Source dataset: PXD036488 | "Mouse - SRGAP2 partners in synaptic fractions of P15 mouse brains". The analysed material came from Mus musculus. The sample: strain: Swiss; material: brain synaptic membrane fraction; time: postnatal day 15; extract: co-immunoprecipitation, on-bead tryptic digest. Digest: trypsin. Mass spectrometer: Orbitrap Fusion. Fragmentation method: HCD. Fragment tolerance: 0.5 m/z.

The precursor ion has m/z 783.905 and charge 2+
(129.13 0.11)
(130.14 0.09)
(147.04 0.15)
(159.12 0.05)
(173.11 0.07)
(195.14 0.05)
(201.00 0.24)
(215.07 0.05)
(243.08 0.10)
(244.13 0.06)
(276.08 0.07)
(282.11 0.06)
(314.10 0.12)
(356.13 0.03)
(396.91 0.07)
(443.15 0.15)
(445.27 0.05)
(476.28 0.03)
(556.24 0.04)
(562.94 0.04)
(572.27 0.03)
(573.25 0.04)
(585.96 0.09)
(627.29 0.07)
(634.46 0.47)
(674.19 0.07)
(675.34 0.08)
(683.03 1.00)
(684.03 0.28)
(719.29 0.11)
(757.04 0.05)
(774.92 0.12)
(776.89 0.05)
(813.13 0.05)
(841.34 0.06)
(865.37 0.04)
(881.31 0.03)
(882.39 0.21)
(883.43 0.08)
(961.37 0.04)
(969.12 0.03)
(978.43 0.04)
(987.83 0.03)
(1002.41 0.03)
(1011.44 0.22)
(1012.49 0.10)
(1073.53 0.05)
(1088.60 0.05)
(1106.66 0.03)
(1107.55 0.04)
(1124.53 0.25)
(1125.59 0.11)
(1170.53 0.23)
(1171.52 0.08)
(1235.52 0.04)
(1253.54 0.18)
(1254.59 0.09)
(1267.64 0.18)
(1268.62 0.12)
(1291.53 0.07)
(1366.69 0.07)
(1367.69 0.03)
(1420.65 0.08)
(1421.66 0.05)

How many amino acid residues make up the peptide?
Residues: 13.

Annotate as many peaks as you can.
147.04,y1
276.08,y2
476.28,y4
719.29,y6
882.39,y7
1011.44,y8
1124.53,y9
562.94,y9 2+
1253.54,y10
627.29,y10 2+
1366.69,y11
201.00,b2
314.10,b3
443.15,b4
556.24,b5
1291.53,b11
1420.65,b12
129.13,y1-H2O
865.37,y7-NH3
1106.66,y9-H2O
1107.55,y9-NH3
1235.52,y10-H2O
1073.53,b9-H2O
173.11,a2
774.92,precursor-H2O 2+
883.43,y7 isotope
1012.49,y8 isotope
1125.59,y9 isotope
1254.59,y10 isotope
1367.69,y11 isotope
1421.66,b12 isotope

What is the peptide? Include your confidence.
AEIELEYSRSLEK [99%]

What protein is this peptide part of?
SLIT-ROBO Rho GTPase-activating protein 3 (Srgap3, Q812A2), residues 57 to 69.

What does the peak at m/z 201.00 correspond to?
m/z 201.00 is labelled b2, which refers to the first 2 residues (AE), charge 1+.

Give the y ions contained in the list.
y1, y2, y4, y6, y7, y8, y9, y10 and y11.